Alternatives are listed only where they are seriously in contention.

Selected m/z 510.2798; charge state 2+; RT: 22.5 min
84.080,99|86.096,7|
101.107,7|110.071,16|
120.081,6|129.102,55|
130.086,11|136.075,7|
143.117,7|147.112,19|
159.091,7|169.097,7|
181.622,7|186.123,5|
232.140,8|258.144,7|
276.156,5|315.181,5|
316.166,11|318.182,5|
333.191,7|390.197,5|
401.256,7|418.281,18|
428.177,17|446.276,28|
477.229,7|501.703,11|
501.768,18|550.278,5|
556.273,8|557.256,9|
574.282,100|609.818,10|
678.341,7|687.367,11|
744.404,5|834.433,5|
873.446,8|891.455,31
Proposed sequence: KGFIPSNEK
How sure: 0.99
Elemental formula: C46H74N12O14
Theoretical neutral mass: 1018.5447 Da
Explained intensity: 85%
Bonds covered: 8 of 8
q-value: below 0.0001
Measured neutral mass: 1018.545 Da
Order taken from the database: none
Assignments: 84.080 imm(K-NH3), 86.096 imm(L/I), 101.107 a1, 120.081 imm(F), 129.102 y1-H2O, 130.086 y1-NH3, 147.112 y1, 169.097 b2-NH3, 186.123 b2, 258.144 y2-H2O, 276.156 y2, 315.181 b3-H2O, 316.166 b3-NH3, 318.182 int GFI, 333.191 b3, 390.197 y3, 418.281 a4, 428.177 int PSNE, 446.276 b4, 477.229 y4, 501.768 precursor-NH3++, 556.273 y5-H2O, 557.256 y5-NH3, 574.282 y5, 687.367 y6, 744.404 b7, 834.433 y7, 873.446 b8, 891.455 y8

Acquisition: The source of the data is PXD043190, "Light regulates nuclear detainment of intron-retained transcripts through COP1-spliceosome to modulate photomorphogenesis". Taxon: Arabidopsis thaliana. The sample: genotype: DCS1 overexpression (YFP tag); treatment: immunoprecipitation bait DCS1 (YFP tag). Protein cleavage by trypsin. Instrument: Orbitrap Fusion (fragmentation by HCD).